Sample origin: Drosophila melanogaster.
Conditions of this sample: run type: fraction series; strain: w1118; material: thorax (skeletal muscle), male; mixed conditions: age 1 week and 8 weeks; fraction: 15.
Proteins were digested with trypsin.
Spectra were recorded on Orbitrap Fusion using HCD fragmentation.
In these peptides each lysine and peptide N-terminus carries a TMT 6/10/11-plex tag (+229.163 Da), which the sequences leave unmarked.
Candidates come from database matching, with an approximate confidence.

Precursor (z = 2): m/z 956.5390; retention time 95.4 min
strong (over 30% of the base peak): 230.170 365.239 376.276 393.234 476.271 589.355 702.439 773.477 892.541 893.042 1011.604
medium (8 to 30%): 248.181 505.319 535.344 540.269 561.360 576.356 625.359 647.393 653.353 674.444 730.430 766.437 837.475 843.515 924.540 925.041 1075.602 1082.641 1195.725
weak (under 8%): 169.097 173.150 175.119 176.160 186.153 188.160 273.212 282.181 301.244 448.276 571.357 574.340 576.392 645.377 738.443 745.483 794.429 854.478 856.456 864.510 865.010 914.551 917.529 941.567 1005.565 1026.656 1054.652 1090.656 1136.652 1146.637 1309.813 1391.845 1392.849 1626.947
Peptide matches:
- YM[Oxidation]ILAPAIM[Oxidation]AAEK (high)
Mods: oxidation on M2 and oxidation on M9
Chemical formula: C81[13C]8H148N16[15N]2O23S2
Intensity explained: 75%
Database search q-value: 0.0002
Protein match: Isoform 11e of Myosin heavy chain, muscle (Mhc, P05661-13)
Protein positions: 723-735
Protein's organism: Drosophila melanogaster
Observed mass: 1911.063 Da
Residues whose order the peaks leave open: P6-A7
Peak identities: tag ion at 230.170, internal-LAP at 282.181, a1 at 365.239, y1 at 376.276, b1 at 393.234, b2-CH4SO at 476.271, y2 at 505.319, b2 at 540.269, y3 at 576.356, b3-CH4SO at 589.355, a3 at 625.359, y4 at 647.393, b3 at 653.353, b4-CH4SO at 702.439, y5-CH4SO at 730.430, a4 at 738.443, b4 at 766.437, b5-CH4SO at 773.477, y5 at 794.429, b5 at 837.475, y6-CH4SO at 843.515, y7-CH4SO at 914.551, parent-CH4SO²⁺ at 924.540, parent-CH4SO²⁺ iso1 at 925.041, b7-CH4SO at 941.567, b7 at 1005.565, y8-CH4SO at 1011.604, b8-CH4SO at 1054.652, y8 at 1075.602, y9-CH4SO at 1082.641, y9 at 1146.637, y10-CH4SO at 1195.725